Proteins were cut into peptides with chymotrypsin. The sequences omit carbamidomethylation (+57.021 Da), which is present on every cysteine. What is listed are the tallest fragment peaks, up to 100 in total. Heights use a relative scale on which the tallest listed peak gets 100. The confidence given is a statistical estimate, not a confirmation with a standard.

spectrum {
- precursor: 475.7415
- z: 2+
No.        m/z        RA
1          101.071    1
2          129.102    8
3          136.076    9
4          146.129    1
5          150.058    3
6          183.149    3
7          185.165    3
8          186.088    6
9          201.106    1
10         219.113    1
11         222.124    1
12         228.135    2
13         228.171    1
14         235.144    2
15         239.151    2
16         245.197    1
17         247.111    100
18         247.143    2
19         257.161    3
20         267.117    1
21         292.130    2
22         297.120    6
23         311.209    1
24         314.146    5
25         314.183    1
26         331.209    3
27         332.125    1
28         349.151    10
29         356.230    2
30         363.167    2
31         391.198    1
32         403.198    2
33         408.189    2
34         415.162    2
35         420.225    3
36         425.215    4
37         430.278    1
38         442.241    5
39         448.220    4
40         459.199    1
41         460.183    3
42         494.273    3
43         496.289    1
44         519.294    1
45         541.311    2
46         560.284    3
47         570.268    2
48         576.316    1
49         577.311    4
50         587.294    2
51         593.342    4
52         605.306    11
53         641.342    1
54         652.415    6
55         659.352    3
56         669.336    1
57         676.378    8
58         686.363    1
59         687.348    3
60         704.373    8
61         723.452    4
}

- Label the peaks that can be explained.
  y(1) 150.06; y(2) 247.11; b(2) 257.16; b(3) 314.18; b(4) 442.24; b(5) 605.31; b(6) 704.37; b(2)-H2O 239.15; b(4)-NH3 425.22; b(5)-H2O 587.29; b(6)-H2O 686.36; b(6)-NH3 687.35; a(5) 577.31; a(6) 676.38; internal QG 186.09; internal QY 292.13; internal QGQ 314.15; internal GQY 349.15; internal QYV 391.20; internal GQYV 448.22; imm(Q) 101.07; imm(Y) 136.08

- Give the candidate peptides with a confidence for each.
  KQGQYVPM
ID confidence: 99%

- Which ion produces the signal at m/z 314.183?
  That peak, m/z 314.183, is b(3): the first 3 residues (KQG), charge 1+.

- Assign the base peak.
  Ion: y(2). m/z: 247.111. Corresponds to the last 2 residues (PM), charge 1+.

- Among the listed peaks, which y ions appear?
  y1 and y2.

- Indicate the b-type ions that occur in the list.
  b2, b3, b4, b5 and b6.